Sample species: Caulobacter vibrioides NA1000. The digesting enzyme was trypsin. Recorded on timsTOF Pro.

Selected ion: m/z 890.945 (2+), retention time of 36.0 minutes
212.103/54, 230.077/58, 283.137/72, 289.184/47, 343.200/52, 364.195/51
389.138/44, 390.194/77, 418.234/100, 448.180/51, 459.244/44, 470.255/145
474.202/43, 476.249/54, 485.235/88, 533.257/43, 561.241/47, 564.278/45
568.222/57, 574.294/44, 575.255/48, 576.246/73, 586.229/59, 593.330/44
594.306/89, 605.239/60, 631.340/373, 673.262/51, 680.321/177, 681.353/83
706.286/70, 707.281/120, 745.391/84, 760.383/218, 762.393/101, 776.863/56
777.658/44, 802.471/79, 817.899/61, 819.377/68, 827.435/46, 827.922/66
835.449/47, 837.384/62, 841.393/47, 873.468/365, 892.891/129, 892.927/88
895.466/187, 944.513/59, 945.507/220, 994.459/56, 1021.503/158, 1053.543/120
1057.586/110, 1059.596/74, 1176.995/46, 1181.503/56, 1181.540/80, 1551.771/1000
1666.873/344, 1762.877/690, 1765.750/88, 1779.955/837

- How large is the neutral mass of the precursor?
  In daltons, 1779.875, from (m/z − 1.00728) × 2.

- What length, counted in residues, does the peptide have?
  It contains 18 residues.

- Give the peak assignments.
  289.184 y3 +AAK, 418.234 y4 +E, 631.340 y7 +GGV, 760.383 y8 +E, 873.468 y9 +L, 944.513 y10 +A, 1057.586 y11 +L, 1551.771 y15, 474.202 b5, 561.241 b6 +S, 837.384 b8 +YL, 1021.503 b10 +AL, 817.899 y16-H2O 2+, 212.103 b3-H2O, 706.286 b7-H2O, 819.377 b8-H2O

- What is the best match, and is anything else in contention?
  1) AGTPM[+15.9949]SYLALEGGVEAAK (prob. 99%)

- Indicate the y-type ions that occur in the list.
  y3, y4, y7, y8, y9, y10, y11 and y15.

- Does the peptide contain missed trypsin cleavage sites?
  None.